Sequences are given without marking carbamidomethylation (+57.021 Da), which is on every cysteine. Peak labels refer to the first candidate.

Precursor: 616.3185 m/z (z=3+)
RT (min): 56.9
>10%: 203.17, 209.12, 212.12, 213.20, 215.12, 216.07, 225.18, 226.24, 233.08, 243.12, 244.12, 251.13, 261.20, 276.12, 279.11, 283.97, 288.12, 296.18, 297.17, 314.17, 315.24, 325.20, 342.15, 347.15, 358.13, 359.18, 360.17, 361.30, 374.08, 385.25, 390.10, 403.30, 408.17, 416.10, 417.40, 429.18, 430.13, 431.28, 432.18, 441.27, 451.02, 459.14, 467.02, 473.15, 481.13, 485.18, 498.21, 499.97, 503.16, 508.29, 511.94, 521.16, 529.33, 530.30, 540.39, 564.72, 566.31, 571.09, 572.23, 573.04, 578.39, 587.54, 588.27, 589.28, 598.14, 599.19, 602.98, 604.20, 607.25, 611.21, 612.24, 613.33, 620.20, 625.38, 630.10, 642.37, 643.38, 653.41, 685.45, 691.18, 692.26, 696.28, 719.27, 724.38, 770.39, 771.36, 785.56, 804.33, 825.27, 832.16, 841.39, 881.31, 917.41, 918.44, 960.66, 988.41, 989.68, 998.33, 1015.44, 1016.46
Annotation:
* 361.30 = y3
* 604.20 = y5
* 691.18 = y6
* 804.33 = y7
* 918.44 = y8
* 1015.44 = y9
* 508.29 = y9++
* 564.72 = y10++
* 279.11 = b2
* 408.17 = b3
* 521.16 = b4
* 620.20 = b5
* 719.27 = b6
* 251.13 = a2
* 692.26 = y6 isotope
* 1016.46 = y9 isotope
Sequence: FMELVVLPNISNEADR - very high, 99%
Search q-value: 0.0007
Protein: Stage IV sporulation protein A (spoIVA, P35149)
Protein's organism: Bacillus subtilis
Order taken from the database: F1-M2, N12-E13, A14-R16

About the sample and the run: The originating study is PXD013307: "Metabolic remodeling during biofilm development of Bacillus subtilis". Organism of origin: Bacillus subtilis subsp. subtilis NCIB 3610 = ATCC 6051 = DSM 10. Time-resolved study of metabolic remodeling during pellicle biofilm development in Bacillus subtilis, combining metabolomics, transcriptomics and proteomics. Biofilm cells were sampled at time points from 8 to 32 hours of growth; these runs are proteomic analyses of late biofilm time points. Sample conditions: strain: NCIB 3610; material: pellicle biofilm cells; time: 32 h. The protease used was trypsin. Fragmentation mode: HCD. MS2 resolution: low (0.5 m/z tolerance).